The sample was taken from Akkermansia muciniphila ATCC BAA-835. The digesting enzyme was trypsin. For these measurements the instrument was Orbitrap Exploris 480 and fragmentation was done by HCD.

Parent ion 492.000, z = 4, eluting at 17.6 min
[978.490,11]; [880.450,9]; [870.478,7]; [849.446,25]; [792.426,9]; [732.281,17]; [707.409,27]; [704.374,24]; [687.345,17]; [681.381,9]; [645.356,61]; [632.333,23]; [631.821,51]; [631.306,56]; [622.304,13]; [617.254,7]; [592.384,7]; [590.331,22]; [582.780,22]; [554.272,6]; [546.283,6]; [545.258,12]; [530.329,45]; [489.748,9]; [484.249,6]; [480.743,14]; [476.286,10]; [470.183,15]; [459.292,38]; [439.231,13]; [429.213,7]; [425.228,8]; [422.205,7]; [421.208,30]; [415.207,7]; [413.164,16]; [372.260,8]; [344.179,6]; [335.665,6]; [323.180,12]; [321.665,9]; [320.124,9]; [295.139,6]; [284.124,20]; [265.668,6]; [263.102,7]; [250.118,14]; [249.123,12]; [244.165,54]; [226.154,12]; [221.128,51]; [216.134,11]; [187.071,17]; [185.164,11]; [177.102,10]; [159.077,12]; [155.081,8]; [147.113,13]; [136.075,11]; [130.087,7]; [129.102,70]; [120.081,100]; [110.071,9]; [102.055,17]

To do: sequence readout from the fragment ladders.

The precursor ion at m/z 492.000 carries charge 4+, so its neutral mass is 1963.971 Da.

y series from the C-terminal end, starting value H2O + H+ (19.018):
y1 147.113: +128.095 = K
y2 244.165: +97.052 = P
y3 372.260: +128.095 = K
y4 459.292: +87.032 = S
y5 530.329: +71.037 = A
y6 645.356: +115.027 = D
y7 792.426: +147.070 = F
y8 849.446: +57.020 = G
y9 978.490: +129.044 = E
Last y ion to whole peptide (MH+): 986.49 = a gap, not read here

Series: b; read from: N-terminus; start: a proton (1.007):
b2 249.123: +248.116 = a gap (could be F + T, in either order)
b4 476.286: +227.163 = a gap (could be K + V, in either order)
b5 590.331: +114.045 = N
b6 704.374: +114.043 = N

Given the precursor mass, the b ion at 704.374 and the y ion at 978.490 break bonds that are 283.12 apart: a gap (could be P + W, in either order)

That gives {248.116}{227.163}NN{283.12}EGFDASKPK; these steps do not settle the rest.

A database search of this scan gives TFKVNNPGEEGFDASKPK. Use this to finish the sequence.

248.116 Da is TF, whose residues add up to 248.116.
227.163 Da is KV, whose residues add up to 227.163.
283.12 Da is PGE, whose residues add up to 283.117.
The peptide's calculated mass is 1963.964 Da.

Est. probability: 99%
Fragment assignments: imm. F 120.081, y1-18 129.102, y6 645.356, y12(2+) 631.306, y2 244.165, a2 221.128, y5 530.329, y4 459.292, y12(3+) 421.208, y8 849.446, b6 704.374, b5 590.331, y11(2+) 582.780, int(PGE) 284.124, b6-17 687.345, int(GE) 187.071, imm. E 102.055, int(PGEE) 413.164, y9-18(2+) 480.743, y1 147.113, y12-18(2+) 622.304, int(AS) 159.077, y2-18 226.154, y6(2+) 323.180, b2 249.123, int(SK) 216.134, y9 978.490, b4 476.286, y7 792.426, y9(2+) 489.748, int(GFD) 320.124, y8(2+) 425.228, y3 372.260, int(PG) 155.081, int(PGEEGF) 617.254, int(FD) 263.102, y1-17 130.087, y5(2+) 265.668, b6-17(2+) 344.179, y10(2+) 554.272